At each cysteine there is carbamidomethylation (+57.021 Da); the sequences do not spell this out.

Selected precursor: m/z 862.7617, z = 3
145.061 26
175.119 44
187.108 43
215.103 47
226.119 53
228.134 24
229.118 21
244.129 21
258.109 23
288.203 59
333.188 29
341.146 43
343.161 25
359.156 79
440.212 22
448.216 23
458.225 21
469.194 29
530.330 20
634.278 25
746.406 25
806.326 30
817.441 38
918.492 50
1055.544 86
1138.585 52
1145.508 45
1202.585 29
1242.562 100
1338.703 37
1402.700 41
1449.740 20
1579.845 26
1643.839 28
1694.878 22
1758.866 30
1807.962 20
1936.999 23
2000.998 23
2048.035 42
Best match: GSVDVQELDLQSLM(ox)HTASELEIR
Probability: 0.99
Other possibilities: none
Modified residues: oxidation on M14 | Calculated monoisotopic mass: 2585.2643 Da | Share of listed intensity explained: 76% | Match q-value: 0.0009 | Observed mass: 2585.263 Da | Order taken from the database: G1-S2, E7-L8, L10-Q11, S12-L13, S18-E19, L20-E21
Annotated peaks: 145.061: b2, 175.119: y1, 187.108: int(SV), 215.103: int(VD), 226.119: b3-18, 228.134: int(VQ), 229.118: int(LD), 244.129: b3, 258.109: int(QE), 288.203: y2, 341.146: b4-18, 343.161: int(DVQ), 359.156: b4, 440.212: b5-18, 458.225: b5, 530.330: y4, 746.406: y6, 817.441: y7, 918.492: y8, 1055.544: y9, 1138.585: y10-64, 1202.585: y10, 1338.703: y12-64, 1402.700: y12, 1579.845: y14-64, 1643.839: y14, 1694.878: y15-64, 1758.866: y15, 1807.962: y16-64, 1936.999: y17-64, 2000.998: y17

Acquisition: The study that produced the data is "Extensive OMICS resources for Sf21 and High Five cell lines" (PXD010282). Species in the dataset: Spodoptera frugiperda and Trichoplusia ni. The peptides come from proteins digested with trypsin. These are deconvoluted peaks, so an ion of higher charge, the precursor included, can appear at its 1+ m/z.